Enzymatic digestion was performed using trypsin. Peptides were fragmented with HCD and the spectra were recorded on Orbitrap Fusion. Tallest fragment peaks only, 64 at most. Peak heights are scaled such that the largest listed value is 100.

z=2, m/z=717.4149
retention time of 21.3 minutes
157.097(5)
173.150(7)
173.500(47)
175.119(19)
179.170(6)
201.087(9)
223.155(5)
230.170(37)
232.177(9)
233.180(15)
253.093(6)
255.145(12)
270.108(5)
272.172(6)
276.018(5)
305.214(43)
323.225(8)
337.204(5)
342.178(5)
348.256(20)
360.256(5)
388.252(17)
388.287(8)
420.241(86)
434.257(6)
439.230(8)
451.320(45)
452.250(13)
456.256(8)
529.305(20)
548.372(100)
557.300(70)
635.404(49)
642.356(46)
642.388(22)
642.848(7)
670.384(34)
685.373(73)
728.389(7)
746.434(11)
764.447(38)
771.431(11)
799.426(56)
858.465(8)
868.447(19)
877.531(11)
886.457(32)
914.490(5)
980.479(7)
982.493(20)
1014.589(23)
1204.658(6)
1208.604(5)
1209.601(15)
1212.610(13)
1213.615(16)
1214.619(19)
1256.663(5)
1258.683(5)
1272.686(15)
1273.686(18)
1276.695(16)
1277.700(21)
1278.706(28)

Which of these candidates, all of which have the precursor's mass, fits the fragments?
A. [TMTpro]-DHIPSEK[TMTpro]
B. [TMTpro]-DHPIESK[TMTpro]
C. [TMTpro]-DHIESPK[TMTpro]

Answer: C

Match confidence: 99%
Fragment annotation:
305.21: cleaved tag
420.24: b1
451.32: y1
529.31: a2
548.37: y2
557.30: b2
635.40: y3
642.39: a3
670.38: b3
746.43: y4-18
764.45: y4
771.43: a4
799.43: b4
858.47: a5
868.45: b5-18
877.53: y5
886.46: b5
1014.59: y6